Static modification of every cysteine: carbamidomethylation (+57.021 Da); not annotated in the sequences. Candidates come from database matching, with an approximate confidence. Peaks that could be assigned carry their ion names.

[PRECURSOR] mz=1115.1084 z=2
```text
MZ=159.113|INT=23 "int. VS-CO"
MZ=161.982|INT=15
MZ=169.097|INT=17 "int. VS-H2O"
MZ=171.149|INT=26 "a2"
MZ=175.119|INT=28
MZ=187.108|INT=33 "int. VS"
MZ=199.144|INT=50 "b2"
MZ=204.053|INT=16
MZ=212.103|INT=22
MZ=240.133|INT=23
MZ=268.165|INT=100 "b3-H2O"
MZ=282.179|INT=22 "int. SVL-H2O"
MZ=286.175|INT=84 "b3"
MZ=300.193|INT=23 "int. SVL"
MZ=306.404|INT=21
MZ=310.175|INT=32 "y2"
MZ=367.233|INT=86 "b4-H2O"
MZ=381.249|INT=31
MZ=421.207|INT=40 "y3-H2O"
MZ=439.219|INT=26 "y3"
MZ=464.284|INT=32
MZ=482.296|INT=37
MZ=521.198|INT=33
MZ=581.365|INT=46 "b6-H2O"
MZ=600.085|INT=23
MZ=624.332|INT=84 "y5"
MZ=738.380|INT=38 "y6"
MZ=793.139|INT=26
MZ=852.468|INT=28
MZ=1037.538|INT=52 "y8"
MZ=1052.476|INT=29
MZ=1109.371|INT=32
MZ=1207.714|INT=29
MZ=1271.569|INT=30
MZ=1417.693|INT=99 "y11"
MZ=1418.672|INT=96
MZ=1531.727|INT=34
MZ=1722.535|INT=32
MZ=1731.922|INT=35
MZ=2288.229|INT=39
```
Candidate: VVSVLTVLHQDWLNGKEYK selected as M+1 (high)
Mods: none
Formula: C103H162N26O29
Observed mass: 2228.202 Da (M+1 peak)
Stretches of unproven order: V4-L8, H9-D11, W12-L13, G15-K16, Y18-K19

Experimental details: Source organism: Homo sapiens. Sample conditions: material: colon mucosa biopsy; clinical group: rheumatoid arthritis, gastrointestinal healthy; method: label-free LC-MS/MS, Q Exactive Plus, positive DDA. Enzymatic digestion was performed using trypsin. Fragmentation | HCD.